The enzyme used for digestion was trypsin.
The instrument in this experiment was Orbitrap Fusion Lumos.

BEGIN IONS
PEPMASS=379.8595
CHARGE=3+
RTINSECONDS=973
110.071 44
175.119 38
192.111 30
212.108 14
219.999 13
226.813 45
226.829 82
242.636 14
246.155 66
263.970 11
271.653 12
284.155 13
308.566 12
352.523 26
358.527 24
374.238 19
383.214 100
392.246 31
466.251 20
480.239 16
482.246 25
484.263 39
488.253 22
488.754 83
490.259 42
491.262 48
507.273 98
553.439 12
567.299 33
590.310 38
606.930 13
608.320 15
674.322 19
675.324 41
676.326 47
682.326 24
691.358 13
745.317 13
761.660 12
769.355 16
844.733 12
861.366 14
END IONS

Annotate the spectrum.
175.12  y1 +R
246.16  y2 +A
383.21  y3 +H
192.11  y3 2+
484.26  y4 +T
242.64  y4 2+
392.25  b1 +(tmtpro)-S
507.27  b2 +D
466.25  y4-H2O
567.30  y5-CH4SO
682.33  y6-CH4SO
590.31  b3-CH4SO
691.36  b4-CH4SO
358.53  prec-CH4SO 3+
110.07  immonium H

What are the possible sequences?
1. (tmtpro)-SDM(ox)THAR [99%]

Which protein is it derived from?
Short/branched chain specific acyl-CoA dehydrogenase, mitochondrial (Bd1973, Q6MLN4), residues 2 to 8.